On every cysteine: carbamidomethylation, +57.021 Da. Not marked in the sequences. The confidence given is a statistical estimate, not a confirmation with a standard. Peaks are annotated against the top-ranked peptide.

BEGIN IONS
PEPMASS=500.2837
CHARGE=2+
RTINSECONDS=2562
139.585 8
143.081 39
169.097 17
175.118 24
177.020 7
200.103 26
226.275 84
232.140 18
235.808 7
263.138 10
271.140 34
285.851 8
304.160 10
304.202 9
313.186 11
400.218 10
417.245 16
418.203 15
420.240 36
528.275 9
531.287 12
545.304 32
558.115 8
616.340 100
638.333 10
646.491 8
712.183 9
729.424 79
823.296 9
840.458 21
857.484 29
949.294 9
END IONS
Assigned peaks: 175.118: y1; 304.160: y2; 417.245: y3; 545.304: y4; 616.340: y5; 729.424: y6; 857.484: y7; 143.081: b2; 271.140: b3; 400.218: y3-NH3; 528.275: y4-NH3; 840.458: y7-NH3; 420.240: y7-H2O^2; 200.103: int. AQ; 313.186: int. AQL
Call: AAQLAQLER, very strong
PTMs: none
Elemental formula: C42H74N14O14
Error: +2.0 ppm
Measured neutral mass: 998.553 Da

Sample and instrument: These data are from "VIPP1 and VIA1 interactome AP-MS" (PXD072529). Species in the dataset: Synechocystis sp. PCC 6803 and Chlamydomonas reinhardtii. Experimental condition: extract: co-immunoprecipitation eluate, in-gel trypsin digest. Proteins were cut into peptides with trypsin. MS2 fragmentation method: HCD.